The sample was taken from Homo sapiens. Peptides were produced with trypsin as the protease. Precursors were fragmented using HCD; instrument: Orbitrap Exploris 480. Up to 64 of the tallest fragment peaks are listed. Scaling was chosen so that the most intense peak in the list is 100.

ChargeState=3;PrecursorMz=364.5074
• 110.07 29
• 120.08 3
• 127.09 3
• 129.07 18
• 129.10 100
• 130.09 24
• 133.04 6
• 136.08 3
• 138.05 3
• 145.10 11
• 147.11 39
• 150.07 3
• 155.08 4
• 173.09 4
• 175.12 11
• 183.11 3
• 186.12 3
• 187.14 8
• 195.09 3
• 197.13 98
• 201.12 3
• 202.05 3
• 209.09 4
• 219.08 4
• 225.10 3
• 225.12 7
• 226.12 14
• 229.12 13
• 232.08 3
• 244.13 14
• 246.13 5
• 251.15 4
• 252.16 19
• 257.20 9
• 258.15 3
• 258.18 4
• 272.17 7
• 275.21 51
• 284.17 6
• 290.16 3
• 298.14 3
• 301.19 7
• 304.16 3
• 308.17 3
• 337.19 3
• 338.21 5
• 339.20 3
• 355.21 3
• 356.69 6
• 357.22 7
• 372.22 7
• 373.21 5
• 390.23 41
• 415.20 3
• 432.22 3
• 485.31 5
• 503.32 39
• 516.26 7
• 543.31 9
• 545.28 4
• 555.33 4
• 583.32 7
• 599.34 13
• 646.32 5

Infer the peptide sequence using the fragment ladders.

The precursor m/z of 364.5074 at charge 3+ translates to a neutral mass of 1090.500 Da.

y series, C-terminal residue first, counted from water plus a proton (19.018):
y1 147.11: +128.09 = K
y2 284.17: +137.06 = H
y 545.28: +261.11 = a gap (could be F + N, in either order)
y 646.32: +101.04 = T
Last y ion to whole peptide (MH+): 445.19 = an open gap

The steps fix {445.19}T{261.11}HK, where a mass stands for residues that they leave open.

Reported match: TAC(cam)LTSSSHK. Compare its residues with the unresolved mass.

445.19 = TAC(cam)L (calculated 445.200)
261.11 = SSS (calculated 261.096)
The whole peptide comes to 1090.508 Da, against 1090.500 measured.

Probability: 90%
Annotation: 129.10 -> y1-18 | 147.11 -> y1 | 110.07 -> H immonium | 130.09 -> y1-17 | 145.10 -> a2 | 133.04 -> C(cam) immonium | 284.17 -> y2 | 646.32 -> y6 | 155.08 -> b2-18 | 545.28 -> y5 | 173.09 -> b2